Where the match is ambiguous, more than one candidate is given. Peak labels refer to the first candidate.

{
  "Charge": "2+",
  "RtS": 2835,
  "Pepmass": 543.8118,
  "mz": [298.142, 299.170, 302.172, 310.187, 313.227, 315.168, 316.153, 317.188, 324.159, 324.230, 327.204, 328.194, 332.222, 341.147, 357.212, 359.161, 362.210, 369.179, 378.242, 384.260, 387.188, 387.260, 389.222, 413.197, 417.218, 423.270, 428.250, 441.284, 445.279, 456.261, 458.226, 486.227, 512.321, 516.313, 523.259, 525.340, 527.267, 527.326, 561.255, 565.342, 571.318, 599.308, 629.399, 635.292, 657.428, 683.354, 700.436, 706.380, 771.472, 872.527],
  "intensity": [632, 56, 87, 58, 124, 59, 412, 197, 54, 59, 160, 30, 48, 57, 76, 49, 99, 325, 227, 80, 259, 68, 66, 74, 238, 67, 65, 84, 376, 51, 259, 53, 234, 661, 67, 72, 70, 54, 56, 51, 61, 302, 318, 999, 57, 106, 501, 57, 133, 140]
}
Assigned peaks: y3 317.188, y4 445.279, y5 516.313, y6 629.399, y7 700.436, y8 771.472, y9 872.527, b3 316.153, b4 387.188, b5 458.226, b6 571.318, y3-18 299.170, y4-17 428.250, b3-18 298.142, b4-18 369.179, internal LAK 313.227, internal AALA 327.204, internal TAAL 357.212, internal ALAK 384.260, internal LAKQ 441.284
Best match: DVTAALAKQGL [confident, 99%]
PTMs: none | Precursor mass error: +0.9 ppm | Share of listed intensity explained: 58% | Backbone bonds with an ion: 7 of 10 | Source protein: Microtubule-associated protein (Cadr_000007145, A0A5N4E6K7) | Location: 1727-1737 | Taxon: Camelus dromedarius | Residues the ladder does not order: D1-V2, Q9-L11

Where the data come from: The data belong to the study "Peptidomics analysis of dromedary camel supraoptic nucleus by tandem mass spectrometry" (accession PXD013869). Organism: Camelus dromedarius. Sample conditions: run type: fraction series; material: supraoptic nucleus; setting: winter; extract: aqueous 2,5-dihydroxybenzoic acid extract, C18 HPLC fraction. Protease treatment was omitted before the peptides were measured. Which instrument? impact HD.